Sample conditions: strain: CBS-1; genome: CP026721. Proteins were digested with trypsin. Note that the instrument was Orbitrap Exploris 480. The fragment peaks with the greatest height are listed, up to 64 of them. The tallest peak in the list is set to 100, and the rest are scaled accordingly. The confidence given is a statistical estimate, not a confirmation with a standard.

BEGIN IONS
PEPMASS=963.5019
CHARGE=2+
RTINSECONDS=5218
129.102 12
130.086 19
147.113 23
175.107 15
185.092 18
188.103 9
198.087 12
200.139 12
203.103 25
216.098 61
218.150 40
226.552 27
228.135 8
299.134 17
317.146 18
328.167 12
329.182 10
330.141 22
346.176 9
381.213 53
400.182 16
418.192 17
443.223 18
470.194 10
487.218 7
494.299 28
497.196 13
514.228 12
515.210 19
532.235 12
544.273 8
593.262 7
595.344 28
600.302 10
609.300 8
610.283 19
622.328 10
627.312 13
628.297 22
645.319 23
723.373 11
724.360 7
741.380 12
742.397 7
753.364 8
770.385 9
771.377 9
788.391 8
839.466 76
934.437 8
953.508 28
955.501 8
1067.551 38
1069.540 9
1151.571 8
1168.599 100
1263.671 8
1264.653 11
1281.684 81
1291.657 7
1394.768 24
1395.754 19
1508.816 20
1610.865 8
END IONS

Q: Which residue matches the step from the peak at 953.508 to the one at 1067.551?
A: The gap comes to 114.043. The residue that fits is asparagine (N), residue mass 114.043.

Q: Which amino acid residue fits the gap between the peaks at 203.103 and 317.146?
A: The two peaks differ by 114.043; this matches asparagine (N), residue mass 114.043.

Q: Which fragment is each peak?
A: [(147.113, "y1"), (218.150, "y2"), (381.213, "y3"), (494.299, "y4"), (595.344, "y5"), (839.466, "y7"), (953.508, "y8"), (1067.551, "y9"), (1168.599, "y10"), (1281.684, "y11"), (1394.768, "y12"), (1508.816, "y13"), (203.103, "b2"), (317.146, "b3"), (418.192, "b4"), (532.235, "b5"), (645.319, "b6"), (129.102, "y1-H2O"), (130.086, "y1-NH3"), (200.139, "y2-H2O"), (1151.571, "y10-NH3"), (1263.671, "y11-H2O"), (1264.653, "y11-NH3"), (185.092, "b2-H2O"), (299.134, "b3-H2O"), (400.182, "b4-H2O"), (514.228, "b5-H2O"), (515.210, "b5-NH3"), (627.312, "b6-H2O"), (628.297, "b6-NH3"), (741.380, "b7-NH3"), (175.107, "a2"), (188.103, "internal TN-CO"), (198.087, "internal TN-H2O"), (216.098, "internal TN"), (228.135, "internal NL"), (328.167, "internal PFT-H2O"), (329.182, "internal TNL"), (330.141, "internal NTN"), (346.176, "internal PFT"), (443.223, "internal NTNL"), (622.328, "internal PFTLY")]

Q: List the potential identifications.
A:
1. TTNTNLLTNNPFTLYAK | 99%

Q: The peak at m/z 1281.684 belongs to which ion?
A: m/z 1281.684 represents y11, namely the last 11 residues (LTNNPFTLYAK), charge 1+.